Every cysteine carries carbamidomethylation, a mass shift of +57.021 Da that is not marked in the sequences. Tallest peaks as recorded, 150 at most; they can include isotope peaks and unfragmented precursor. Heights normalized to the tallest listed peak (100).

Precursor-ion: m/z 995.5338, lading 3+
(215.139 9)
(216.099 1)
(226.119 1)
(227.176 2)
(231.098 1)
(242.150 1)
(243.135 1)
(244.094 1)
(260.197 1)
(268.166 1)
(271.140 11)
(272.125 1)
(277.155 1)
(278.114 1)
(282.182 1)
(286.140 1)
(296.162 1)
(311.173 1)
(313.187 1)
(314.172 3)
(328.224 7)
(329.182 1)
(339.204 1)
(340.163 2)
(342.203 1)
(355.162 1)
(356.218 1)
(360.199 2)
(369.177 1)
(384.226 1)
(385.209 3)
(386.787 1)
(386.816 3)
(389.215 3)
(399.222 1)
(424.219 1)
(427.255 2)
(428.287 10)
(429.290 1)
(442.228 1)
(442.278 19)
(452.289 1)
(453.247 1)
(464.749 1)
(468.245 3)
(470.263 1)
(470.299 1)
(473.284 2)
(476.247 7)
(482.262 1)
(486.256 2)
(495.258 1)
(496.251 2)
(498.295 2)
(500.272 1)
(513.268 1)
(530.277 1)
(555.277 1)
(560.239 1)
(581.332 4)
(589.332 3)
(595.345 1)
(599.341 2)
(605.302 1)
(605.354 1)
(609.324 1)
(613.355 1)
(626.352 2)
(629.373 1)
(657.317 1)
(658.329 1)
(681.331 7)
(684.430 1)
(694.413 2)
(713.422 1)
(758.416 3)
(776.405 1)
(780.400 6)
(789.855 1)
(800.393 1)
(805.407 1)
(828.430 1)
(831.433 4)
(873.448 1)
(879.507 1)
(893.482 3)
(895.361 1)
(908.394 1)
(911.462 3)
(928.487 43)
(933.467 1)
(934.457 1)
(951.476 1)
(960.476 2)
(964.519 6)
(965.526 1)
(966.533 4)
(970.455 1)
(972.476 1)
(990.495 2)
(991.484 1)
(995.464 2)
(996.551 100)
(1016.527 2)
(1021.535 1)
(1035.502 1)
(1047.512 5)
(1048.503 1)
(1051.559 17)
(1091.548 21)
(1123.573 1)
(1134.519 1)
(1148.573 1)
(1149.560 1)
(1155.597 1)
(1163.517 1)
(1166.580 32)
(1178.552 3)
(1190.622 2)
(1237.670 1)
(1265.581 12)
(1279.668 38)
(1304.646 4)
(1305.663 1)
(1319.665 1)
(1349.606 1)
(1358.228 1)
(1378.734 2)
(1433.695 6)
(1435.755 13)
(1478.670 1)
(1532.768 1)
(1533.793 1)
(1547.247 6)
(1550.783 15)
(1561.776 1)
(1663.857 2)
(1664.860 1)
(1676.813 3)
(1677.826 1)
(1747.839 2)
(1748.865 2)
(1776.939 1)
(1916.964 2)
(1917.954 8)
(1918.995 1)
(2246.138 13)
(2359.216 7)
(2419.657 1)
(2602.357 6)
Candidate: AQALELLSQIGLADKENVYPNQLSGGQK
Est. probability: 99%
Chemical formula: C130H214N36O44 | Intensity explained: 27% | Neutral mass: 2983.580 Da
Ions assigned: 242.15 GLA internal, 271.14 b3, 296.16 ALE-H2O internal, 311.17 LSQ-H2O internal, 313.19 QAL internal, 314.17 ALE internal, 329.18 LSQ internal, 340.16 PNQ internal, 356.22 LEL internal, 384.23 b4, 389.22 y4, 427.26 ALEL internal, 442.23 QALE internal, 453.25 PNQL internal, 464.75 y9++, 476.25 y5, 495.26 b5-H2O, 513.27 b5, 589.33 y6, 609.32 b6-NH3, 626.35 b6, 831.43 y8, 911.46 y9-NH3, 928.49 y9, 1091.55 y10, 1123.57 y21++, 1190.62 y11, 1304.65 y12, 1433.70 y13, 1676.81 y15, 1677.83 y15 M+1, 1776.94 b17-H2O, 1917.95 y18, 2246.14 y21, 2359.22 y22
Probable co-eluting peptide: EVSVDKFETEGTWNVSMSSDEGVIQGR (3+, m/z 996.14): 360.20 y3, 473.28 y4, 629.37 y6, 758.42 y7, 805.41 b7, 873.45 y8, 934.46 b8, 960.48 y9, 1035.50 b9, 1047.51 y10, 1178.55 y11, 1265.58 y12

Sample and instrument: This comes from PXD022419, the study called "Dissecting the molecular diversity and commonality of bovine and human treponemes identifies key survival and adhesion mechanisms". Sample details: organism: Treponema phagedenis; material: cell pellet. Proteins were cut into peptides with trypsin. Which instrument? Q Exactive.